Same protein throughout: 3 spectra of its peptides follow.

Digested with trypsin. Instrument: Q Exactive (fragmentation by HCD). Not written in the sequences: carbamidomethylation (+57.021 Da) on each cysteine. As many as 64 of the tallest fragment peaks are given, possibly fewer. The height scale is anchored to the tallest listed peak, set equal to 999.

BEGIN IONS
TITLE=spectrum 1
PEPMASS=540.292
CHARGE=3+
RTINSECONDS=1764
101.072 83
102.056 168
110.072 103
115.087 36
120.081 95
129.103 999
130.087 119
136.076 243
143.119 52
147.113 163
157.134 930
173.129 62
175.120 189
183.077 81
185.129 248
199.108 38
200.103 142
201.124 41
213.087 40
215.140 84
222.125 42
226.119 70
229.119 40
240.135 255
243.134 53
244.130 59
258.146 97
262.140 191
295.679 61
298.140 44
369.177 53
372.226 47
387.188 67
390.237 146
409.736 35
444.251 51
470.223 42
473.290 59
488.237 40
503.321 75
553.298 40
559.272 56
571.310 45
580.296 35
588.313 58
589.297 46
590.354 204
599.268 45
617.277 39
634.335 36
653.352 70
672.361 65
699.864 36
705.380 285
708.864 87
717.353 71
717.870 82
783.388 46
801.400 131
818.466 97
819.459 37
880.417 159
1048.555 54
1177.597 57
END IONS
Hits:
* AIEKETELDSLKDK | very high
Matched peaks: {"102.056": "immonium E", "129.103": "y1-H2O", "130.087": "y1-NH3", "147.113": "y1", "157.134": "a2", "173.129": "internal SL-CO", "185.129": "b2", "201.124": "internal SL", "215.140": "internal IE-CO", "229.119": "internal LD", "240.135": "internal EK-H2O", "243.134": "internal IE", "244.130": "y2-H2O", "258.146": "internal EK", "262.140": "y2", "295.679": "y5++", "369.177": "internal EKE-H2O", "372.226": "y3-H2O", "387.188": "internal EKE", "390.237": "y3", "409.736": "y7++", "488.237": "internal EKET", "503.321": "y4", "553.298": "b5-H2O", "571.310": "b5", "580.296": "y10-H2O++", "589.297": "y10++", "590.354": "y5", "653.352": "y11++", "672.361": "b6", "705.380": "y6", "708.864": "y12-H2O++", "717.870": "y12++", "783.388": "b7-H2O", "801.400": "b7", "818.466": "y7", "1048.555": "y9", "1177.597": "y10"}

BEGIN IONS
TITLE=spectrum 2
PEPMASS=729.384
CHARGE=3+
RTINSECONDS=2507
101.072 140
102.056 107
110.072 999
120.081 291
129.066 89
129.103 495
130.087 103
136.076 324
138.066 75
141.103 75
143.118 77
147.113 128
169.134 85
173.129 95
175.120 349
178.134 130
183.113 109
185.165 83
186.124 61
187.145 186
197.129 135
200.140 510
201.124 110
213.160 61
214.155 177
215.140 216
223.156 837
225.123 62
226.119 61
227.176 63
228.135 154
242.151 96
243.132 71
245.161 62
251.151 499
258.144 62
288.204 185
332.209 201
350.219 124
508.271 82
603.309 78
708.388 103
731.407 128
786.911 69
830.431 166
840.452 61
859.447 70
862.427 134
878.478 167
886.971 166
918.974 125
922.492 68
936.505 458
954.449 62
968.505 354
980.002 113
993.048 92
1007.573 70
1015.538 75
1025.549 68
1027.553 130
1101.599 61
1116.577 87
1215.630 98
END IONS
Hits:
* NLDGNKESVITHFKEEIGR | high
Matched peaks: {"102.056": "immonium E", "110.072": "immonium H", "120.081": "immonium F", "175.120": "y1", "200.140": "a2", "228.135": "b2", "508.271": "y8++", "603.309": "y5", "708.388": "y12++", "731.407": "y6", "878.478": "y7", "922.492": "y16++", "980.002": "y17++", "1015.538": "y8", "1116.577": "y9"}

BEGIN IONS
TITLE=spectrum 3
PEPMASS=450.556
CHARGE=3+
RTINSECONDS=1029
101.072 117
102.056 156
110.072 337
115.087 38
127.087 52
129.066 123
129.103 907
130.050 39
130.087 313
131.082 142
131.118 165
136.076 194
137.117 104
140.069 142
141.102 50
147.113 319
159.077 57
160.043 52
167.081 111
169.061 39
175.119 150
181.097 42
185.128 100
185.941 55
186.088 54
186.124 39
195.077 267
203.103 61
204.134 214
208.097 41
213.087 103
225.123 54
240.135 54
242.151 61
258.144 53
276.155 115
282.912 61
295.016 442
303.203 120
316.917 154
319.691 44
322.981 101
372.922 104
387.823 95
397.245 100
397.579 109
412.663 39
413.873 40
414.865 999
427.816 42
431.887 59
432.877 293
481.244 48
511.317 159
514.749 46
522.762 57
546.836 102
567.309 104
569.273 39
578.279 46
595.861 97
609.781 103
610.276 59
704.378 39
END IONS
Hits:
* LQM(ox)AADHYKEK | very high
Matched peaks: {"101.072": "immonium Q", "102.056": "immonium E", "110.072": "immonium H", "129.103": "y1-H2O", "130.087": "y1-NH3", "136.076": "immonium Y", "147.113": "y1", "225.123": "b2-NH3", "242.151": "b2", "258.144": "y2-H2O", "276.155": "y2", "481.244": "y8++", "567.309": "y4", "609.781": "y10-H2O++", "610.276": "y10-NH3++", "704.378": "y5"}

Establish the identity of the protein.
Tax1-binding protein 1 (TAX1BP1, Q86VP1, Homo sapiens).

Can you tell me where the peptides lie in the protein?
AIEKETELDSLKDK (245-258), NLDGNKESVITHFKEEIGR (306-324), LQMAADHYKEK (442-452).

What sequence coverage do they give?
covered=44; length=789 residues; coverage=6%